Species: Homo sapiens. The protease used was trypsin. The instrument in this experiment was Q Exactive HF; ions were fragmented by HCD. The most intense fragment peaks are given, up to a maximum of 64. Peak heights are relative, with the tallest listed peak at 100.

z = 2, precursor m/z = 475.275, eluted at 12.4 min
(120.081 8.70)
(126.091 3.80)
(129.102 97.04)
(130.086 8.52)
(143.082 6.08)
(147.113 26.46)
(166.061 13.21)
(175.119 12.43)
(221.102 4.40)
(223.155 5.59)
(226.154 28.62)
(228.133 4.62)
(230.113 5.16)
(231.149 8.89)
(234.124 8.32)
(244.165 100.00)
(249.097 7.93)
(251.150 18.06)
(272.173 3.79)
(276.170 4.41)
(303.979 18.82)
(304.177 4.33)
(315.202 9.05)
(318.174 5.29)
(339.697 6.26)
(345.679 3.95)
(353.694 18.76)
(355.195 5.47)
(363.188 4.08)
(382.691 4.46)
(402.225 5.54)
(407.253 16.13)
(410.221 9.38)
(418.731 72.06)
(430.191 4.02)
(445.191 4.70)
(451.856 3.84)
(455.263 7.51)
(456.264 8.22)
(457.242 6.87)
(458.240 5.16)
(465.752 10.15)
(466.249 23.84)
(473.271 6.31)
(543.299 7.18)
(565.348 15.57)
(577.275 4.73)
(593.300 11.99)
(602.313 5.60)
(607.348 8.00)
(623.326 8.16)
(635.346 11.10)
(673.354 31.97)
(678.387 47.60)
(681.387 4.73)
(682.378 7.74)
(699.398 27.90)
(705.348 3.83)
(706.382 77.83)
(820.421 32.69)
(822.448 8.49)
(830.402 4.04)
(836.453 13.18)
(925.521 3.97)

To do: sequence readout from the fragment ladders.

In neutral form, the 2+ precursor at m/z 475.275 has a mass of 948.535 Da.

y ions: C-terminus first, starting mass water plus a proton (19.018):
y1 147.113: +128.095 = K
y2 244.165: +97.052 = P
y3 315.202: +71.037 = A
y5 543.299: +228.097 = a gap that could be D + L/I, or E + V, or M + P, or N + N
y6 699.398: +156.099 = R
y7 836.453: +137.055 = H
End of the y ladder to MH+: 113.09 = L/I

b ladder from the N-terminus, baseline proton = 1.007:
b2 251.150: +250.143 = a gap that could be H + L/I
b3 407.253: +156.103 = R
b5 635.346: +228.093 = a gap that could be D + L/I, or E + V, or M + P, or N + N
b6 706.382: +71.036 = A
How far from the last b ion to MH+ minus water? 225.15 = a gap that could be K + P

These singly charged ions give only part of the sequence: LHR<gap 228.093>APK. Each L may be isoleucine.

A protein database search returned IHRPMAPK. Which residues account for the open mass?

228.093 Da is PM, whose residues add up to 228.093.
Total: 948.533 Da calculated, 948.535 Da from the precursor.

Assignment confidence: 0.99
Fragment ions: 147.11 (y1 +K) | 244.17 (y2 +P) | 315.20 (y3 +A) | 543.30 (y5 +PM) | 699.40 (y6 +R) | 836.45 (y7 +H) | 418.73 (y7²⁺) | 251.15 (b2 +IH) | 407.25 (b3 +R) | 635.35 (b5 +PM) | 318.17 (b5²⁺) | 706.38 (b6 +A) | 353.69 (b6²⁺) | 402.23 (b7²⁺ +P) | 129.10 (y1-H2O) | 130.09 (y1-NH3) | 226.15 (y2-H2O) | 682.38 (y6-NH3) | 410.22 (y7-NH3²⁺) | 223.16 (a2) | 607.35 (a5) | 678.39 (a6)
Probable second peptide in the scan: KFAETQPK (2+, m/z 474.76): 276.17 (b2) | 473.27 (y4) | 602.31 (y5) | 673.35 (y6) | 820.42 (y7)